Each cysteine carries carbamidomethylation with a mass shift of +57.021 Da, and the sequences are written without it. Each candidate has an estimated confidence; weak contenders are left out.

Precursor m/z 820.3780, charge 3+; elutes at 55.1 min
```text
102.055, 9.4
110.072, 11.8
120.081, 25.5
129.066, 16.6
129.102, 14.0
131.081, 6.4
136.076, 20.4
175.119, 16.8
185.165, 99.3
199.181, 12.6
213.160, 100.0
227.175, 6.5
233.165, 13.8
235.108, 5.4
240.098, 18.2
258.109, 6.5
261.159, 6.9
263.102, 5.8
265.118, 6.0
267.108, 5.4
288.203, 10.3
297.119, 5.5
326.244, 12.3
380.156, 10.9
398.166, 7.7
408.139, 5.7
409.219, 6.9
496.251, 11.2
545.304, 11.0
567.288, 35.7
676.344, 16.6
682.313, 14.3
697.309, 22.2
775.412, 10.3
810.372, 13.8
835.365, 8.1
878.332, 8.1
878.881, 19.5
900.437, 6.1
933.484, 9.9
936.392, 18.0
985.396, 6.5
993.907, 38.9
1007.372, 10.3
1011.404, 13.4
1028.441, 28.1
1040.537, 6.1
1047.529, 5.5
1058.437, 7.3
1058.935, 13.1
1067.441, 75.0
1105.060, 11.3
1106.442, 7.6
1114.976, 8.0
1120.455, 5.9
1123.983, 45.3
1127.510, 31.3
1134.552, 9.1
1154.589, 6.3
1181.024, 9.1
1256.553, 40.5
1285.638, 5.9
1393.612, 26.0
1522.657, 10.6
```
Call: VLIFDDSFEHEVW[+31.9898]QDASSFR - fairly confident
PTMs: dioxidation on W13
Molecular formula: C111H155N27O37
Calculated monoisotopic mass: 2458.1077 Da
Error: +1.8 ppm
Explained intensity: 74%
Bonds covered: 17 of 19
Protein match: Aspartyl/asparaginyl beta-hydroxylase (ASPH, Q12797)
Location: 716-735
Order not fixed by the main ion series: V1-L2, S18-F19
Peak assignments: 213.160: b2, 185.165: a2, 1067.441: y17²⁺, 1123.983: y18²⁺, 1256.553: y10, 993.907: y16²⁺, 567.288: y5, 1127.510: y9, 1028.441: y8, 1393.612: y11, 120.081: immonium F, 697.309: y11²⁺, 878.881: y14²⁺, 936.392: y15²⁺, 175.119: y1, 682.313: y6, 810.372: y7, 233.165: internal IF-CO, 1058.935: y17-NH3²⁺, 199.181: internal LI-CO, 326.244: b3, 110.072: immonium H, 496.251: y4, 1522.657: y12, 102.055: immonium E, 835.365: y13²⁺, 1114.976: y18-H2O²⁺, 1058.437: y17-H2O²⁺, 261.159: internal IF, 409.219: y3, 227.175: internal LI, 985.396: y16-NH3²⁺, 263.102: internal FD, 235.108: internal SF, 267.108: internal EH

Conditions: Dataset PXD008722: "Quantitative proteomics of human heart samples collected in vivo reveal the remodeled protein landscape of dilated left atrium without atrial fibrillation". Organism of origin: Homo sapiens. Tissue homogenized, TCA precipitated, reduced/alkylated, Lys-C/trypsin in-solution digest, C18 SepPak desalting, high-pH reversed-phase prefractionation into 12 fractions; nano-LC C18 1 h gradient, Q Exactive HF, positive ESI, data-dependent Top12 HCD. Sample details: material: right atrium biopsy; clinical group: mitral valve regurgitation; fraction: 8. Digestion: trypsin. Frag. method: HCD.